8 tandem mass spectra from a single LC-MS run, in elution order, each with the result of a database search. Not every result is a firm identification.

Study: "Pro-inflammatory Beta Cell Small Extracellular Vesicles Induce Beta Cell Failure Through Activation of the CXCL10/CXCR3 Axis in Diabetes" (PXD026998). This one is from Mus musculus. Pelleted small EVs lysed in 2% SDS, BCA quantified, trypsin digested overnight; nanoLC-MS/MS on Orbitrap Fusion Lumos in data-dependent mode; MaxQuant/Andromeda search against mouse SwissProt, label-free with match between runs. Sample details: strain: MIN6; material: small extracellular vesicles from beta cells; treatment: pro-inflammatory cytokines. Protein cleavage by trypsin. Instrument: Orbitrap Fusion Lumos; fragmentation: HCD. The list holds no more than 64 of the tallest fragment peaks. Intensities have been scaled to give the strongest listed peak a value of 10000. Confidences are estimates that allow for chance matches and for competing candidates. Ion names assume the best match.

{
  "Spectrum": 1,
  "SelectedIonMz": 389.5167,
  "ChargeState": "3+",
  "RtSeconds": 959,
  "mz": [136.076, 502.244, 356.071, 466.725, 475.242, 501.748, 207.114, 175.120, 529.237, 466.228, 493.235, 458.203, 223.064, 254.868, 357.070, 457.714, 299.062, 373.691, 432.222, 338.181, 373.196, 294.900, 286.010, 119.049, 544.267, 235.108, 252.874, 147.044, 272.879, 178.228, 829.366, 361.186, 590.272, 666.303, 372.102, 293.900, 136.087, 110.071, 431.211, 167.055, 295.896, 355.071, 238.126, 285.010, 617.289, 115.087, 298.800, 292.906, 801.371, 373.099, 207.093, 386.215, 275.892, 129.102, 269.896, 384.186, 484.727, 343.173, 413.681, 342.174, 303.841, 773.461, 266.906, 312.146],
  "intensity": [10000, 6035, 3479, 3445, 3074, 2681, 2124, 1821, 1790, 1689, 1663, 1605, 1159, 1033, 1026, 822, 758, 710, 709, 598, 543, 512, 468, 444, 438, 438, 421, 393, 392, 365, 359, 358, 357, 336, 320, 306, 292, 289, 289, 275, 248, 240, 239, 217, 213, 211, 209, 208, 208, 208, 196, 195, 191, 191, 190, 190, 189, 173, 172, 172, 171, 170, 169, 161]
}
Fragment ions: 110.07 -> imm(H); 136.08 -> imm(Y); 175.12 -> y1; 207.11 -> a2; 235.11 -> b2; 238.13 -> y3²⁺; 338.18 -> y2; 343.17 -> ADR internal; 373.69 -> y5²⁺; 431.21 -> y6²⁺; 457.71 -> y7-H2O²⁺; 458.20 -> y7-NH3²⁺; 466.73 -> y7²⁺; 475.24 -> y3; 493.24 -> y8-H2O²⁺; 502.24 -> y8²⁺; 590.27 -> y4; 801.37 -> a7; 829.37 -> b7
Top candidate: YAADRN[+0.9840]HYR - 99%
Order not shown by the fragments: none

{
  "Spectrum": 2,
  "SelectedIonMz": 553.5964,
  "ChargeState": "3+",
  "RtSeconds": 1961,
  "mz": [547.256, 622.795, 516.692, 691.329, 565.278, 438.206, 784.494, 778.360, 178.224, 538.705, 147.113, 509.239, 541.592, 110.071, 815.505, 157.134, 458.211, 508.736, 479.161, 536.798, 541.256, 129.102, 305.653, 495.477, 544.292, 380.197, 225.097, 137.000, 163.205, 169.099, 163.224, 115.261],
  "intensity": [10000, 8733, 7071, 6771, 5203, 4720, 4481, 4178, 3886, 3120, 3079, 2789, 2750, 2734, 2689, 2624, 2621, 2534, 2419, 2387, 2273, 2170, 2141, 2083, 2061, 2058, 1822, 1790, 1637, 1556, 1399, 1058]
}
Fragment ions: 110.07 -> imm(H); 129.10 -> y1-H2O; 147.11 -> y1; 225.10 -> HS internal; 458.21 -> y9²⁺; 508.74 -> y10²⁺; 509.24 -> y10²⁺ iso1; 547.26 -> prec-H2O³⁺; 565.28 -> y11²⁺; 622.80 -> y12²⁺; 691.33 -> y7; 778.36 -> y8
Top candidate: QGDLDITHSPSSGSEK isolated at M+1 - 90%
Order not shown by the fragments: Q1-L4, P10-E15

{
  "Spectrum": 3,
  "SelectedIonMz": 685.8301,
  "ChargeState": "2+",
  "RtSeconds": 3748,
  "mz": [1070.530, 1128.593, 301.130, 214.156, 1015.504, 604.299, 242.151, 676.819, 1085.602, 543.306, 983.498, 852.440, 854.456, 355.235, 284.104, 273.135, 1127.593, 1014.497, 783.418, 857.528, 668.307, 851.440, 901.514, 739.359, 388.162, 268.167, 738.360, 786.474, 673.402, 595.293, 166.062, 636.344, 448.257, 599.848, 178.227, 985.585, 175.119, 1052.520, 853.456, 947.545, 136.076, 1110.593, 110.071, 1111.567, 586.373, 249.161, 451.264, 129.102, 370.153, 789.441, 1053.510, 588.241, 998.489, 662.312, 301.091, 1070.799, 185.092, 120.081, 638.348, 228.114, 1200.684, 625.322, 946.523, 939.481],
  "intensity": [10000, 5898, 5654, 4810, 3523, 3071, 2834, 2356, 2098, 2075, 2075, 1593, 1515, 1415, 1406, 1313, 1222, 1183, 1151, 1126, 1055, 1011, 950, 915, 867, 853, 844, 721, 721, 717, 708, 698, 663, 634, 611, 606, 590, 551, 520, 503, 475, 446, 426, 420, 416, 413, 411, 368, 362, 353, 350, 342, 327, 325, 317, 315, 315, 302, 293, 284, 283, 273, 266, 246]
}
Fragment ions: 110.07 -> imm(H); 120.08 -> imm(F); 136.08 -> imm(Y); 175.12 -> y1; 273.14 -> a2; 301.13 -> b2; 370.15 -> b3-H2O; 388.16 -> b3; 588.24 -> b5; 595.29 -> y10-H2O²⁺; 604.30 -> y10²⁺; 636.34 -> y5; 676.82 -> prec-H2O²⁺; 783.42 -> y6; 854.46 -> y7; 983.50 -> y8; 1052.52 -> y9-H2O; 1053.51 -> y9-NH3; 1070.53 -> y9
Top candidate: YHSEAFSINFR - 99%
Order not shown by the fragments: S7-F10

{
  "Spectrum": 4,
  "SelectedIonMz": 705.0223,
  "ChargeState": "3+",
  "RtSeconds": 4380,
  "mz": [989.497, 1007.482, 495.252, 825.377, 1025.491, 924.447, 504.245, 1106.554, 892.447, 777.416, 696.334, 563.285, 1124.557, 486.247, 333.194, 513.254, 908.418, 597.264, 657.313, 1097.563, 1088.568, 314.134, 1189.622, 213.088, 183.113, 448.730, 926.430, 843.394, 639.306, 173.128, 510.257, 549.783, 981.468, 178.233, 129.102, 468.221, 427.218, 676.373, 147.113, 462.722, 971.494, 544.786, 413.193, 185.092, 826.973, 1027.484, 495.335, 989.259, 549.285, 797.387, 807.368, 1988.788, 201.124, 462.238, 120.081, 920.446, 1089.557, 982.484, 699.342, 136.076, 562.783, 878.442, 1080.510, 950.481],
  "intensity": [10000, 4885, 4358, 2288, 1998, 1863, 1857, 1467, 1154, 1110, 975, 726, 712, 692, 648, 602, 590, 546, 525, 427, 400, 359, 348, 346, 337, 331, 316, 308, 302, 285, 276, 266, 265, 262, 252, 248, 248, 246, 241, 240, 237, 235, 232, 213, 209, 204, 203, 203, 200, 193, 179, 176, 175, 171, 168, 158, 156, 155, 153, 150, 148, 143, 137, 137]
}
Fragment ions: 129.10 -> y1-H2O; 147.11 -> y1; 173.13 -> VT-CO internal; 183.11 -> VT-H2O internal; 185.09 -> PD-CO internal; 201.12 -> VT internal; 213.09 -> PD internal; 314.13 -> PDT internal; 333.19 -> y2; 413.19 -> b8²⁺; 427.22 -> PDTI internal; 462.24 -> y3; 462.72 -> b9²⁺; 468.22 -> b5; 486.25 -> y8-H2O²⁺; 495.25 -> y8²⁺; 504.25 -> b10-H2O²⁺; 513.25 -> b10²⁺; 544.79 -> y9²⁺; 562.78 -> b11²⁺; 563.29 -> y4; 597.26 -> b6; 657.31 -> PDTITE internal; 676.37 -> y5; 696.33 -> b7; 699.34 -> prec-NH3³⁺; 777.42 -> y6; 797.39 -> a8; 807.37 -> b8-H2O; 825.38 -> b8; 892.45 -> y7; 924.45 -> b9; 971.49 -> y8-H2O; 989.50 -> y8; 1007.48 -> b10-H2O; 1025.49 -> b10; 1088.57 -> y9; 1106.55 -> b11-H2O; 1124.56 -> b11; 1189.62 -> y10
Top candidate: SSGVHEVEVTVPDTITEWK - 99%
Order not shown by the fragments: S1-H5

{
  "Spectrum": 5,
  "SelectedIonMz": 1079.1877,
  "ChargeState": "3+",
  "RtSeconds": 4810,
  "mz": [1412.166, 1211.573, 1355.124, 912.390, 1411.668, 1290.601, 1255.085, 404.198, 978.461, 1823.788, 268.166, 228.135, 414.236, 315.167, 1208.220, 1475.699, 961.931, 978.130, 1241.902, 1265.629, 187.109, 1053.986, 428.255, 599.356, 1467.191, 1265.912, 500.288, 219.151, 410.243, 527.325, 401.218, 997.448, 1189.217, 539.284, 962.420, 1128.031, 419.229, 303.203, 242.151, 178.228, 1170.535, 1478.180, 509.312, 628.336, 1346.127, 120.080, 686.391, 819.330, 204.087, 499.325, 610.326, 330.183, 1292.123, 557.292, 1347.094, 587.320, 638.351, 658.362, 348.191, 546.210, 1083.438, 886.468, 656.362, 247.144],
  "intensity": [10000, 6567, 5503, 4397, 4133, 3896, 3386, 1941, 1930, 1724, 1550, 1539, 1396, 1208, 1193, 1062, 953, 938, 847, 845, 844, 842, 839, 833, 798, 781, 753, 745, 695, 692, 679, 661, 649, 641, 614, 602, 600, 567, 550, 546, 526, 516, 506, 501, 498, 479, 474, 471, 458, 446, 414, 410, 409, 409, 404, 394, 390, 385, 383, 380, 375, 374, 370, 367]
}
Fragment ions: 120.08 -> imm(F); 187.11 -> b2; 228.14 -> VQ internal; 242.15 -> QL internal; 268.17 -> b3-H2O; 315.17 -> SVQ internal; 414.24 -> b4; 428.26 -> SVQL internal; 499.33 -> a5; 500.29 -> PAFLA internal; 509.31 -> b5-H2O; 527.33 -> b5; 546.21 -> y5; 599.36 -> PAFLAV internal; 638.35 -> b6-H2O; 656.36 -> b6; 819.33 -> y7; 912.39 -> y15²⁺; 961.93 -> y16²⁺; 997.45 -> y17²⁺; 1053.99 -> y18²⁺; 1083.44 -> y9; 1211.57 -> y21²⁺; 1255.09 -> y22²⁺; 1290.60 -> y23²⁺; 1346.13 -> y24-H2O²⁺; 1355.12 -> y24²⁺; 1411.67 -> y25²⁺; 1412.17 -> y25²⁺ iso1; 1467.19 -> y26-NH3²⁺; 1475.70 -> y26²⁺; 1823.79 -> y15
Top candidate: VSVQLEASPAFLAVPEKEQETYC[+57.0215]IC[+57.0215]GN[-17.0265]GR - 70%

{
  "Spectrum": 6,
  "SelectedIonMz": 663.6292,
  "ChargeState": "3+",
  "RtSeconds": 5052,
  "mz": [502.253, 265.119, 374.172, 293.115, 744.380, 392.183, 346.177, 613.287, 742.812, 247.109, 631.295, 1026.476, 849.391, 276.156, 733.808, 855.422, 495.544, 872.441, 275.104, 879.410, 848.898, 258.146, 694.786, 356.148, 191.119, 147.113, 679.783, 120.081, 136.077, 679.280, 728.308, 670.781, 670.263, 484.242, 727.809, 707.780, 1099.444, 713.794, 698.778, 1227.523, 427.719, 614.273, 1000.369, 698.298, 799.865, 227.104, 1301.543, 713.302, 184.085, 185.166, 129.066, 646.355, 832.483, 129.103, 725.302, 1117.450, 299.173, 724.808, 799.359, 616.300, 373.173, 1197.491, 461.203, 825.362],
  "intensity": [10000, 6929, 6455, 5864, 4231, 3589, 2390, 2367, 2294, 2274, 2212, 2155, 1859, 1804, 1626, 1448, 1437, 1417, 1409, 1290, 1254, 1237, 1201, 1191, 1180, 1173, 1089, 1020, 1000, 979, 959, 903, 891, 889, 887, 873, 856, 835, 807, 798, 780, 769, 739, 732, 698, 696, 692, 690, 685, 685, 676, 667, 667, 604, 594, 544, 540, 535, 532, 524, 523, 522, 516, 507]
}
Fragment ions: 120.08 -> imm(F); 129.10 -> y1-H2O; 136.08 -> imm(Y); 147.11 -> y1; 227.10 -> EP internal; 258.15 -> y2-H2O; 265.12 -> a2; 275.10 -> b2-H2O; 276.16 -> y2; 293.12 -> b2; 356.15 -> EPE internal; 374.17 -> b3-H2O; 392.18 -> b3; 427.72 -> y7-H2O²⁺; 484.24 -> y4-H2O; 502.25 -> y4; 613.29 -> y5-H2O; 614.27 -> y5-NH3; 631.30 -> y5; 733.81 -> y12-H2O²⁺; 742.81 -> y12²⁺; 744.38 -> y6; 799.36 -> y13²⁺; 799.87 -> y13²⁺ iso1; 855.42 -> y7-NH3; 872.44 -> y7; 1000.37 -> b8-H2O; 1099.44 -> b9-H2O; 1117.45 -> b9
Top candidate: EYVLPSFEVQLEPEEK and an iron(III) ion in place of three protons (+52.911 Da), position not fixed by the fragments - 90%

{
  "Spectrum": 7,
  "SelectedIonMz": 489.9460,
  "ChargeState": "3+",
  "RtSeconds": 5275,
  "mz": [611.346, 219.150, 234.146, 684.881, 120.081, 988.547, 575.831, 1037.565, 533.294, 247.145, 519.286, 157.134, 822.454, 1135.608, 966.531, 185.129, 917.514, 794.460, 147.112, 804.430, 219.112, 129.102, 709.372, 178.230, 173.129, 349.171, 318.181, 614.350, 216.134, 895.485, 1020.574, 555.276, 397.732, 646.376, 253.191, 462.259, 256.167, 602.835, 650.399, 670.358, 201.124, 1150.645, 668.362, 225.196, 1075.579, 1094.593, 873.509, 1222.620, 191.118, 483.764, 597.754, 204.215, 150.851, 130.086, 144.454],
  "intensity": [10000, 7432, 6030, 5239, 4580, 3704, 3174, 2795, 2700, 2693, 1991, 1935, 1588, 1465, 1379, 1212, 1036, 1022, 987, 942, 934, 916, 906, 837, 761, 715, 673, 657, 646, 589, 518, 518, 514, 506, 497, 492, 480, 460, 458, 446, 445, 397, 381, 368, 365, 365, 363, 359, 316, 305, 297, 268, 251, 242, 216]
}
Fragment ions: -
Top candidate: unknown

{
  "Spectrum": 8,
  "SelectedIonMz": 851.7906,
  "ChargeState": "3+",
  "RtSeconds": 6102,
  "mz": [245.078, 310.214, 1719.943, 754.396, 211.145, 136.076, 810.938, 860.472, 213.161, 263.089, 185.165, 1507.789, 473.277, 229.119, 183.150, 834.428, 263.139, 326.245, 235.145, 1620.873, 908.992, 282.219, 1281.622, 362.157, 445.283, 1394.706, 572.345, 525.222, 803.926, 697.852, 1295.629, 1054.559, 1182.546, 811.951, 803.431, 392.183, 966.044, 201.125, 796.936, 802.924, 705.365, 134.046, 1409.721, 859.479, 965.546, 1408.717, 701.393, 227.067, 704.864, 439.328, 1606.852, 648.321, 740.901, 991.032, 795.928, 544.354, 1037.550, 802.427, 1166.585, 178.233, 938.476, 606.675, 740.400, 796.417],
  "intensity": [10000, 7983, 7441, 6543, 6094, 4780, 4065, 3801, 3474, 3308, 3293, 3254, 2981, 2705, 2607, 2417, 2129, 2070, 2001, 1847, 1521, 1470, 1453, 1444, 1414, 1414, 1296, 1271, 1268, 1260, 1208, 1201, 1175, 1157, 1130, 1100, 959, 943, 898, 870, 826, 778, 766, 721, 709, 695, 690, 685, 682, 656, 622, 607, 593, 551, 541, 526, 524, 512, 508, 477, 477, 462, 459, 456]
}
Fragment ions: 134.05 -> y1; 136.08 -> imm(Y); 183.15 -> PL-CO internal; 185.17 -> a2; 201.13 -> LD-CO internal; 211.15 -> PL internal; 213.16 -> b2; 229.12 -> LD internal; 235.15 -> VY-CO internal; 245.08 -> y2-H2O; 263.09 -> y2; 263.14 -> VY internal; 310.21 -> LVP internal; 326.25 -> b3; 362.16 -> y3; 392.18 -> YVE internal; 439.33 -> b4; 473.28 -> PLVY internal; 525.22 -> y4; 572.35 -> PLVYV internal; 701.39 -> PLVYVE internal; 754.40 -> b13²⁺; 802.43 -> b14-NH3²⁺; 802.92 -> b14-NH3²⁺ iso1; 803.43 -> b14-NH3²⁺ iso2; 803.93 -> b14-NH3²⁺ iso3; 810.94 -> b14²⁺; 834.43 -> y7; 860.47 -> b15²⁺; 908.99 -> b16²⁺; 965.55 -> b17²⁺; 966.04 -> b17²⁺ iso1; 1054.56 -> b9; 1507.79 -> b13; 1620.87 -> b14; 1719.94 -> b15
Top candidate: IVLLDESFHPLNELVPLVYVED - 99%
Order not shown by the fragments: I1-V2, D5-H9, P10-E13